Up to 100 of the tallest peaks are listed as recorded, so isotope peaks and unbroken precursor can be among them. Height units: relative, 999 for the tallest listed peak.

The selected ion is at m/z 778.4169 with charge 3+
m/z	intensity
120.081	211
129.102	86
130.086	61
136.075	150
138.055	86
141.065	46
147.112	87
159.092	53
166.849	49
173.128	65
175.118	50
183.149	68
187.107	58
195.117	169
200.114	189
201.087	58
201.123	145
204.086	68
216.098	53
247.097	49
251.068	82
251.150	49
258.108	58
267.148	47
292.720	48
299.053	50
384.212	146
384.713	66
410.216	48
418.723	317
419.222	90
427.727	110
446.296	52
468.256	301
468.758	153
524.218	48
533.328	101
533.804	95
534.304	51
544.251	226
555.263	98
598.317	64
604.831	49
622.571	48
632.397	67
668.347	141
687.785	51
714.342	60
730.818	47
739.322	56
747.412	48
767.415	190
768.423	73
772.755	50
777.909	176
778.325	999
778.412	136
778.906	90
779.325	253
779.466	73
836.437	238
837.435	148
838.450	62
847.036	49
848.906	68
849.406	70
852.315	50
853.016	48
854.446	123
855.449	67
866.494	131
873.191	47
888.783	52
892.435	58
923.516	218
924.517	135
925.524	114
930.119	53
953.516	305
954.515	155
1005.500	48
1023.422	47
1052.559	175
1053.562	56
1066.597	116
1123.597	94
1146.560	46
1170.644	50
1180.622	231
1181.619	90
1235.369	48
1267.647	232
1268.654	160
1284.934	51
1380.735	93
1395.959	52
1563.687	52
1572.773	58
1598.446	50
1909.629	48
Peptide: (+43.01)-RPSGNLVSVLSGAEGSFVSSLVK
P(correct): 0.90
Modifications: carbamylation on the N-terminus; Calculated monoisotopic mass: 2332.2387 Da; Mass error: -4.2 ppm; Intensity explained: 56%; Bonds covered: 16 of 22; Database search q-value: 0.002
Fragment ions:
  147.112 y1
  446.296 y4
  533.328 y5
  632.397 y6
  866.494 y8
  923.516 y9
  1052.559 y10
  1123.597 y11
  1180.622 y12
  1267.647 y13
  1380.735 y14
  200.114 b1
  555.263 b5
  668.347 b6
  767.415 b7
  384.212 b7^2
  854.446 b8
  427.727 b8^2
  953.516 b9
  1066.597 b10
  533.804 b10^2
  129.102 y1-H2O
  130.086 y1-NH3
  836.437 b8-H2O
  418.723 b8-H2O^2
  468.256 b9-H2O^2
  925.524 a9
  173.128 int. LS-CO
  187.107 int. VS
  201.087 int. AE
  201.123 int. LS
  216.098 int. SGA
  258.108 int. GAE
  120.081 imm. F
  384.713 b7^2 13C
  419.222 b8-H2O^2 13C
  468.758 b9-H2O^2 13C
  534.304 b10^2 13C
  768.423 b7 13C
  837.435 b8-H2O 13C
  855.449 b8 13C
  924.517 y9 13C
  954.515 b9 13C
  1053.562 y10 13C
  1181.619 y12 13C
  1268.654 y13 13C

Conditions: Experimental condition: organism: human gut microbiota; material: fecal microbes (stool). Enzyme used for proteolysis: trypsin. Note that the data were acquired on Orbitrap Fusion with HCD fragmentation.